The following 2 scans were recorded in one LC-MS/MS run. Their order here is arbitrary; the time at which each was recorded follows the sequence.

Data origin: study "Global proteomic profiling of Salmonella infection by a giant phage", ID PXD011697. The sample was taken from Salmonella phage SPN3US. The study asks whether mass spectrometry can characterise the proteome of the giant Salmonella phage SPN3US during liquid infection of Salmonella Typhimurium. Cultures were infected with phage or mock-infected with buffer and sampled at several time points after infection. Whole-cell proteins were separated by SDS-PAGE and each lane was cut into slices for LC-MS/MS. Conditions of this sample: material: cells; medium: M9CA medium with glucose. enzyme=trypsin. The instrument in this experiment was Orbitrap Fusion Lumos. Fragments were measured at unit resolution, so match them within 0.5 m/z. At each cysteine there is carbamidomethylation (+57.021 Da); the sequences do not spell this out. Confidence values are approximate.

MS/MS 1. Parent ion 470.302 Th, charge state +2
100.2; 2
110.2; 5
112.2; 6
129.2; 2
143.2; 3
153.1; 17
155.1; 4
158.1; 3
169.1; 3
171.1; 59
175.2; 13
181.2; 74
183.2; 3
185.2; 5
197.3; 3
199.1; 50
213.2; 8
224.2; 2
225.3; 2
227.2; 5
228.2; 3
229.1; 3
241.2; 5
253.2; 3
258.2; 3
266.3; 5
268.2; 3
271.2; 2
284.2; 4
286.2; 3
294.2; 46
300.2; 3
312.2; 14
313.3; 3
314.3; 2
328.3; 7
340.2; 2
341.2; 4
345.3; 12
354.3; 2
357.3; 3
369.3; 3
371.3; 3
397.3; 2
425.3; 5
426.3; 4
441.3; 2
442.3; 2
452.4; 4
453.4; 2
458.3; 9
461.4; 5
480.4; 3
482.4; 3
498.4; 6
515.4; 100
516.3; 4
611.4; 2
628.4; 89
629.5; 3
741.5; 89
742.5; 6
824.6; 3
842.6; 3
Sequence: (+26)-ATLLGLGLR
How sure: 85%
Ion assignments:
- 175.2: y1 +R
- 345.3: y3 +GL
- 458.3: y4 +L
- 515.4: y5 +G
- 628.4: y6 +L
- 741.5: y7 +L
- 842.6: y8 +T
- 199.1: b2 +(+26)-AT
- 312.2: b3 +L
- 425.3: b4 +L
- 482.4: b5 +G
- 158.1: y1-NH3
- 271.2: y2-NH3
- 328.3: y3-NH3
- 441.3: y4-NH3
- 498.4: y5-NH3
- 824.6: y8-H2O
- 181.2: b2-H2O
- 294.2: b3-H2O
- 171.1: a2
- 284.2: a3
- 516.3: y5 isotope
- 629.5: y6 isotope
- 742.5: y7 isotope
Retention time: 73.5 min

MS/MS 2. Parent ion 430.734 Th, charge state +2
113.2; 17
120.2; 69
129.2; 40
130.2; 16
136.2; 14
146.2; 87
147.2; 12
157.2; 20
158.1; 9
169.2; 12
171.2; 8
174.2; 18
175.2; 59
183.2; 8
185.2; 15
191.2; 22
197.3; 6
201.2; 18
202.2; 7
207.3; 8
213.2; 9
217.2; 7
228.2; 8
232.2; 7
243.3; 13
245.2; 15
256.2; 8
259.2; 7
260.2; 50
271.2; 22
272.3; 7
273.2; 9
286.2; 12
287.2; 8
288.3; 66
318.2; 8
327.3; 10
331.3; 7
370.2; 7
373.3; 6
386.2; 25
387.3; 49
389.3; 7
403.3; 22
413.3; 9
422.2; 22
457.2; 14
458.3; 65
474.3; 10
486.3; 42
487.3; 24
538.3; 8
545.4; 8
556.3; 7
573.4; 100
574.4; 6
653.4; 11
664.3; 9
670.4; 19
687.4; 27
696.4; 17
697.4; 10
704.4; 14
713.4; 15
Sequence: (+26)-FNDAVIR
How sure: 90%
Ion assignments:
- 175.2: y1 +R
- 288.3: y2 +I
- 387.3: y3 +V
- 458.3: y4 +A
- 573.4: y5 +D
- 687.4: y6 +N
- 174.2: b1 +(+26)-F
- 403.3: b3 +ND
- 474.3: b4 +A
- 157.2: y1-H2O
- 370.2: y3-NH3
- 670.4: y6-NH3
- 386.2: b3-NH3
- 457.2: b4-NH3
- 146.2: a1
- 260.2: a2
- 545.4: a5
- 271.2: b2-NH3 or y2-NH3
- 120.2: imm(F)
- 574.4: y5 isotope
Retention time: 48.8 min